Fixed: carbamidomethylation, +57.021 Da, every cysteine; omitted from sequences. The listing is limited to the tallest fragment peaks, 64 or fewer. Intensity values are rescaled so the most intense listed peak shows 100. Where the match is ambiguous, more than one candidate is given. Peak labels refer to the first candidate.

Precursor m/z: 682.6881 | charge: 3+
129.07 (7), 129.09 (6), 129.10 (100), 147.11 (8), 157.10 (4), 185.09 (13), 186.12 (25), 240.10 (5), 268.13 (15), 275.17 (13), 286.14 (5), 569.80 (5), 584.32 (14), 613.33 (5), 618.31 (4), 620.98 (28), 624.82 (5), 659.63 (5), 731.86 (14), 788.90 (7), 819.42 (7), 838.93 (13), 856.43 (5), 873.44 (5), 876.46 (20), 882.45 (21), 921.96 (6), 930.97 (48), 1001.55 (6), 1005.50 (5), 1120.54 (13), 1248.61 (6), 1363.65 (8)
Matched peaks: 147.11 -> y1+ | 275.17 -> y3+ | 876.46 -> y9+ | 1005.50 -> y10+ | 1120.54 -> y11+ | 1248.61 -> y12+ | 624.82 -> y12++ | 1363.65 -> y13+ | 731.86 -> y14++ | 838.93 -> y16++ | 882.45 -> y17++ | 930.97 -> y18++ | 620.98 -> y18+++ | 186.12 -> b2+ | 129.10 -> y1-H2O+ | 873.44 -> y17-H2O++ | 921.96 -> y18-H2O++ | 129.07 -> internal GA | 157.10 -> internal PS-CO | 185.09 -> internal PS | 268.13 -> internal PST-H2O | 286.14 -> internal PST
Best candidate: GKPSTIVDKDEGPGKFDGAK
Chance of being right: 99%
Precursor error: -0.2 ppm | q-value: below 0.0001 | Protein: Acetyl-CoA C-acetyltranferase 1 (ACAT1, A0A3Q7GJA8)

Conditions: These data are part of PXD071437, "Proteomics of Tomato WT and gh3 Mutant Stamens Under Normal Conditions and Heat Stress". The sample comes from Solanum lycopersicum. Proteomes of tomato Micro-Tom wild type and gh3 mutant stamens are compared. Stamens from 10 mm buds were sampled under normal conditions and after 5 days of heat stress. The design tests genotype and heat effects. Recorded for this sample: strain: Micro-Tom; material: stamens from 10 mm floral buds. Digestion: trypsin. Instrument | Q Exactive.